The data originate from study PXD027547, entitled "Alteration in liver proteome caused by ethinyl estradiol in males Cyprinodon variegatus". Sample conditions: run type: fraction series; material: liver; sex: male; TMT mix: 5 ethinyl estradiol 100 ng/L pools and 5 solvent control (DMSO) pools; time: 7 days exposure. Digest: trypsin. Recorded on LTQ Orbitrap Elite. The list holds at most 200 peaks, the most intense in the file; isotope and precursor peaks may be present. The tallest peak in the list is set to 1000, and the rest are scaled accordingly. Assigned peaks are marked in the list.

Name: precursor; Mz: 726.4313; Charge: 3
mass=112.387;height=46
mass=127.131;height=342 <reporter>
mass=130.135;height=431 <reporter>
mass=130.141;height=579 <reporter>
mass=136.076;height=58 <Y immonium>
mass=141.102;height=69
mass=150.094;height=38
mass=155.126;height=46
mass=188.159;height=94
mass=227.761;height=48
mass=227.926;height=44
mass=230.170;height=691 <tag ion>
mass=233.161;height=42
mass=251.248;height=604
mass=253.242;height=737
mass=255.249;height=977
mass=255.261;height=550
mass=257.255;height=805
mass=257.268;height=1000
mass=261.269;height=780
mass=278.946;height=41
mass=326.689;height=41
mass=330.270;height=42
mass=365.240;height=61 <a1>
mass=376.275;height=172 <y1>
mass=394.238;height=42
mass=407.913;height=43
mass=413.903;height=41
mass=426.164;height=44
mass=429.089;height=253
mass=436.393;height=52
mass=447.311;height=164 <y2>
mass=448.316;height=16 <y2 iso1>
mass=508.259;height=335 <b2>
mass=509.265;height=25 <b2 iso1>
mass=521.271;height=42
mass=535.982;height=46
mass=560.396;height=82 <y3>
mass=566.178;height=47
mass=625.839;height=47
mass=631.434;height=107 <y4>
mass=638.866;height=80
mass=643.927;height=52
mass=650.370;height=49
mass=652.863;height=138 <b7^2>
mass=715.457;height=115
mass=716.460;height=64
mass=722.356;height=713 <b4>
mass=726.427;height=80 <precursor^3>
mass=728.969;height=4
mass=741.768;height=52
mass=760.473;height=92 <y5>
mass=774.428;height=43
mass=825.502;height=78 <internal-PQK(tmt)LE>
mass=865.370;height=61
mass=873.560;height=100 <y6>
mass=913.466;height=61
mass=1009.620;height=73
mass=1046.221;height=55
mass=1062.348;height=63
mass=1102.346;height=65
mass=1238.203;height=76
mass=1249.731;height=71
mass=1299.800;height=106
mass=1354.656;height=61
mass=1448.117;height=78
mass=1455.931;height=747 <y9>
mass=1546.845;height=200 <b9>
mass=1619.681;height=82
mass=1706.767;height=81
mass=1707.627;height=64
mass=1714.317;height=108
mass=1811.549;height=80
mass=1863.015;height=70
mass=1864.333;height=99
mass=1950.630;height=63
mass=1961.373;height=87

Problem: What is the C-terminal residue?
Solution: Lysine (K).

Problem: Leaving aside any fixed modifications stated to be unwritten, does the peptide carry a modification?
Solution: The answer is yes: a TMT 6/10/11-plex tag on the N-terminus, a TMT 6/10/11-plex tag on K7 and a TMT 6/10/11-plex tag on K13.

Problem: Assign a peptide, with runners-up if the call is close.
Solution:
1. (tmt)-YDVDPQK(tmt)LEALAK(tmt) | 99%

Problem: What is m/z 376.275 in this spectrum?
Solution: The peak at m/z 376.275 comes from y1, that is, the last residue (K), charge 1+.

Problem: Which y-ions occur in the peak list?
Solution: y1, y2, y3, y4, y5, y6 and y9.

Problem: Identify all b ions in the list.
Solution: b2, b4, b7 and b9.

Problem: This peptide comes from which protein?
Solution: Selenoprotein M (A0A3Q2DJB0), residues 16 to 28.